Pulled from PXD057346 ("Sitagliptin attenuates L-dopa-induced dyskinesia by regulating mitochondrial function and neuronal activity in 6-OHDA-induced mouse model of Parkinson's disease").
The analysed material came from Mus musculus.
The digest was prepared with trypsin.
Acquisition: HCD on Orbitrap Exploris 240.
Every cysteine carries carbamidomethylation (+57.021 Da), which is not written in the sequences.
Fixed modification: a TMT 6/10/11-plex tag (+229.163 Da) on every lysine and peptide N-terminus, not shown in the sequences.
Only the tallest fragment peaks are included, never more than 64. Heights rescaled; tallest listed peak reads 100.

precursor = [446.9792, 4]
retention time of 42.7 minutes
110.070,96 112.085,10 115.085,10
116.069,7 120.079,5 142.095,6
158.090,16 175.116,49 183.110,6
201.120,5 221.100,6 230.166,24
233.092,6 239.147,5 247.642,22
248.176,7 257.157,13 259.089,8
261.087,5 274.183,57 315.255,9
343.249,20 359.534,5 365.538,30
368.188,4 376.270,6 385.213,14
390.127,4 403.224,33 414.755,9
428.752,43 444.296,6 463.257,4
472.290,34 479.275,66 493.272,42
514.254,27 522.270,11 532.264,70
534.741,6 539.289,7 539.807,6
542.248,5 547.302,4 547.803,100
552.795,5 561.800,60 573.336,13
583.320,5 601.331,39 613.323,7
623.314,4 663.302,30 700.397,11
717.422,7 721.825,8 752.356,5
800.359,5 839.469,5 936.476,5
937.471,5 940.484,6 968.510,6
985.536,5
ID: LEEVREHMEEVR
How sure: 0.99
Alternative assignments: n/a
Modifications: only the fixed ones
Formula: C72[13C]4H126N21[15N]O25S
Calculated monoisotopic mass: 1783.9090 Da
Precursor error: -11.9 ppm
Share of listed intensity explained: 69%
Bond coverage: 11 of 11
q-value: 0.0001
From protein: Apolipoprotein E (Apoe, P08226)
Residues: 239-250
Organism: Mus musculus
Measured neutral mass: 1783.888 Da
Stretches of unproven order: none
Fragment matches: immonium H 110.07; y4 532.26; b7++ 561.80; y2 274.18; y1 175.12; b5++ 428.75; b6++ 493.27; b3 601.33; b2 472.29; y3 403.22; y5 663.30; y4-H2O 514.25; cleaved tag 230.17; b1 343.25; y1-NH3 158.09; y3-H2O 385.21; y2-NH3 257.16; a3 573.34; b4 700.40; internal VREH 522.27; immonium R-NH3 112.09; a1 315.26; internal EE 259.09; y11++ 721.83; a2 444.30; b6-NH3 968.51; internal ME-CO 233.09; y8-NH3++ 534.74; y6 800.36; b6 985.54; internal ME 261.09; b5-NH3 839.47; b7-H2O++ 552.80; b3-H2O 583.32; internal MEE 390.13